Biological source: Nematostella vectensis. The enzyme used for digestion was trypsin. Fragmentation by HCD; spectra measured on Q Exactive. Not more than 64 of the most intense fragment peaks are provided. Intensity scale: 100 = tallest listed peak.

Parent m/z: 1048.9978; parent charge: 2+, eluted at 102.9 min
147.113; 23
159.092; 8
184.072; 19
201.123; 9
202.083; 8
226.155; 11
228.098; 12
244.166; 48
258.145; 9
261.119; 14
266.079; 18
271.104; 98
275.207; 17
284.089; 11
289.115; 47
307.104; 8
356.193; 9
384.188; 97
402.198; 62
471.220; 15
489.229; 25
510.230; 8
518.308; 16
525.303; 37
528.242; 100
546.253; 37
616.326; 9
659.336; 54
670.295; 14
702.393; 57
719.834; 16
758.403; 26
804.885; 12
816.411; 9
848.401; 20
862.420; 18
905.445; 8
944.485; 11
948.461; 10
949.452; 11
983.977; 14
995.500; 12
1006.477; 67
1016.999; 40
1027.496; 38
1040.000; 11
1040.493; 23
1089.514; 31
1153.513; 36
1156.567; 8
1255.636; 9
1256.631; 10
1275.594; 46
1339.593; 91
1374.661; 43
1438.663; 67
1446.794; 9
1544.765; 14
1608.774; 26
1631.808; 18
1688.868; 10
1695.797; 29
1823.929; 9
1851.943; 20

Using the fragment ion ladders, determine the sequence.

The precursor ion at m/z 1048.9978 carries charge 2+, so its neutral mass is 2095.981 Da.

y series, read from the C-terminus, starting from water plus a proton (19.018):
y1 147.113: +128.095 = K
y2 275.207: +128.094 = K
y4 518.308: +243.101 = a gap (could be D + Q, or E + N, or G + W, in either order)
y6 702.393: +184.085 = a gap (could be P + S, in either order)
y7 862.420: +160.027 = C(+57.02)
y8 949.452: +87.032 = S
y9 1006.477: +57.025 = G
y10 1153.513: +147.036 = M(+15.99)
y11 1339.593: +186.080 = W
y12 1438.663: +99.070 = V
y14 1608.774: +170.111 = a gap (could be A + V, or G + L/I, in either order)
y15 1695.797: +87.023 = S
Step from the last y ion to MH+: 401.19 = residues left unassigned

For the b series, read from the N-terminus and start from a proton (1.007):
b2 202.083: +201.076 = a gap (could be N + S, in either order)
b3 289.115: +87.032 = S
b4 402.198: +113.083 = L/I
b5 489.229: +87.031 = S
b6 546.253: +57.024 = G
b7 659.336: +113.083 = L/I
b8 758.403: +99.067 = V
b9 944.485: +186.082 = W

These steps get as far as [201.076]SLSGLVWM[Oxidation]GSC[Carbamidomethyl][184.085][243.101]KK, leaving the gaps open. L is written for L/I.

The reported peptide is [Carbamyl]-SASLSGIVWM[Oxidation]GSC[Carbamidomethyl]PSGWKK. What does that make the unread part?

The gap of 201.076 is [Carbamyl]-SA, calculated 201.075.
The gap of 184.085 is PS, calculated 184.085.
The gap of 243.101 is GW, calculated 243.101.
Total: 2095.982 Da calculated, 2095.981 Da from the precursor.

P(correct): 90%
Peak identities: 147.113 [y(1)] | 159.092 [immonium W] | 184.072 [b(2)-H2O] | 201.123 [internal SL] | 202.083 [b(2)] | 258.145 [internal LSG] | 261.119 [a(3)] | 271.104 [b(3)-H2O] | 275.207 [y(2)] | 289.115 [b(3)] | 384.188 [b(4)-H2O] | 402.198 [b(4)] | 471.220 [b(5)-H2O] | 489.229 [b(5)] | 518.308 [y(4)] | 528.242 [b(6)-H2O] | 546.253 [b(6)] | 659.336 [b(7)] | 670.295 [y(11) 2+] | 702.393 [y(6)] | 719.834 [y(12) 2+] | 758.403 [b(8)] | 804.885 [y(14) 2+] | 848.401 [y(15) 2+] | 862.420 [y(7)] | 944.485 [b(9)] | 948.461 [y(17) 2+] | 949.452 [y(8)] | 983.977 [y(18) 2+] | 1006.477 [y(9)] | 1016.999 [precursor-CH4SO 2+] | 1040.000 [precursor-H2O 2+] | 1040.493 [precursor-NH3 2+] | 1089.514 [y(10)-CH4SO] | 1153.513 [y(10)] | 1275.594 [y(11)-CH4SO] | 1339.593 [y(11)] | 1374.661 [y(12)-CH4SO] | 1438.663 [y(12)] | 1544.765 [y(14)-CH4SO] | 1608.774 [y(14)] | 1631.808 [y(15)-CH4SO] | 1695.797 [y(15)]